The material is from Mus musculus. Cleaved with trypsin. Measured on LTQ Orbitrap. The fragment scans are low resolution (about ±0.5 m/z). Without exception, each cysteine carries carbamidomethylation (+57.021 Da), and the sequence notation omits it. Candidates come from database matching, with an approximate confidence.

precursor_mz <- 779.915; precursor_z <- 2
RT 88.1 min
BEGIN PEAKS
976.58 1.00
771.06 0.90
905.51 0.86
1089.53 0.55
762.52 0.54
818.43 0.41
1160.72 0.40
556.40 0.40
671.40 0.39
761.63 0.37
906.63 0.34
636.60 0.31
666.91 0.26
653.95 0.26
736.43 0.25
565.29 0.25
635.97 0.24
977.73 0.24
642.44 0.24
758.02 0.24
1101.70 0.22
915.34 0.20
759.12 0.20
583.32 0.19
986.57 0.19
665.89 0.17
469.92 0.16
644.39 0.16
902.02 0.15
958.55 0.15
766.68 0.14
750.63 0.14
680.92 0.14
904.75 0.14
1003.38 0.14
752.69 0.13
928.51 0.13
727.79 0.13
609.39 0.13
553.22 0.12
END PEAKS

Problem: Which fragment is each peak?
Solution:
- y(4), 556.40
- y(5), 671.40
- y(6), 818.43
- y(7), 905.51
- y(8), 976.58
- y(9), 1089.53
- y(10), 1160.72
- y(12)++, 680.92
- b(6), 583.32
- b(10), 1003.38
- y(8)-H2O, 958.55
- b(6)-H2O, 565.29
- prec-H2O++, 771.06
- y(7) isotope, 906.63
- y(8) isotope, 977.73

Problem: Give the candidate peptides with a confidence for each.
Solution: TPAEALASFDYIVR(+6), probability 99%

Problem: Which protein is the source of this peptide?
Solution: Prostaglandin E synthase 2 (Ptges2, Q8BWM0), residues 252 to 265.